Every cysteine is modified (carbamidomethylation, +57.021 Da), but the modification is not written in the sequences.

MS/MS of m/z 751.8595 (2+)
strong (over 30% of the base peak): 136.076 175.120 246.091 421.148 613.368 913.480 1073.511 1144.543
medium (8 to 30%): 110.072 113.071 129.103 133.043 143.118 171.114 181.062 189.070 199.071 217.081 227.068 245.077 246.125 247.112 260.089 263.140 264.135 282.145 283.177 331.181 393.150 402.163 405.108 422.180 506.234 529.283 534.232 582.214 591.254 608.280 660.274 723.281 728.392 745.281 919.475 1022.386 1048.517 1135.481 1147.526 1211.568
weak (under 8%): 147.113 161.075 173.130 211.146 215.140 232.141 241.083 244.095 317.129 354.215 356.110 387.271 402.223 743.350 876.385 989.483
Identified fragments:
m/z 175.12: y1 +R
m/z 387.27: y3 +LV
m/z 613.37: y5 +PE
m/z 728.39: y6 +D
m/z 913.48: y8 +GQ
m/z 1073.51: y9 +C
m/z 1144.54: y10 +A
m/z 189.07: b2 +GM
m/z 246.09: b3 +G
m/z 161.08: a2
m/z 743.35: prec-NH3(2+)
m/z 133.04: imm C(cam)
Best candidate: GMGLACGQDPELVR
Est. probability: 99%
Mass error: +1.8 ppm | Bonds covered: 9 of 13 | From protein: Dihydropyrimidine dehydrogenase [NADP(+)] (DPYD, Q12882) | Location: 679-692 | Observed mass: 1501.704 Da | Order not fixed by the main ion series: G1-M2, G7-Q8, P10-E11, L12-V13

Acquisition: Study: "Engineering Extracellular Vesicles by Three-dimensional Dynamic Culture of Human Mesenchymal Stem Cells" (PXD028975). Species: Homo sapiens. Recorded for this sample: strain: primary bone marrow mesenchymal stem cells; material: extracellular vesicles from conditioned medium; treatment: 3D dynamic aggregate culture; medium: alpha-MEM with 10% EV-depleted fetal bovine serum; extract: PEG precipitation, S-trap digest, high pH reversed-phase fractionation. Digested with trypsin. The peptides were measured on Q Exactive HF.